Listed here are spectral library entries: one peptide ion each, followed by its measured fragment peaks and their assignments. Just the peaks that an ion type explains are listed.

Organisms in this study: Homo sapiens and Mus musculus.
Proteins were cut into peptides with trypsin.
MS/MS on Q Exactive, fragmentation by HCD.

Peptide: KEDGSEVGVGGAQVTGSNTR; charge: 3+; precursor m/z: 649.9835
	[101.071, 153] Q immonium
	[129.066, 55] internal-GA
	[129.102, 231] internal-VG-CO
	[157.097, 43] internal-VG
	[173.129, 49] internal-VT-CO
	[175.119, 105] y1
	[183.113, 51] internal-VT-H2O
	[186.087, 88] internal-GGA
	[200.103, 110] internal-AQ
	[200.139, 68] internal-QV-CO
	[201.123, 46] internal-VT
	[228.135, 103] internal-QV
	[257.124, 49] internal-GAQ
	[276.168, 43] y2
	[314.145, 76] internal-GGAQ
	[318.159, 51] y6(2+)
	[401.680, 43] b8(2+)
	[422.717, 114] y8-H2O(2+)
	[477.240, 99] y4
	[508.240, 50] b11(2+)
	[534.263, 494] y5
	[618.287, 55] y6-NH3
	[635.311, 999] y6
	[646.264, 95] b6
	[734.379, 487] y7
	[745.337, 123] b7
	[784.354, 54] b8-H2O
	[802.357, 225] b8
	[845.411, 77] y8-NH3
	[862.438, 184] y8
	[883.415, 47] b9-H2O
	[901.426, 140] b9
	[933.480, 53] y9
	[958.445, 67] b10
	[1015.468, 126] b11
	[1047.517, 121] y11
	[1086.504, 108] b12
	[1214.568, 91] b13
Confidence in the match: 99%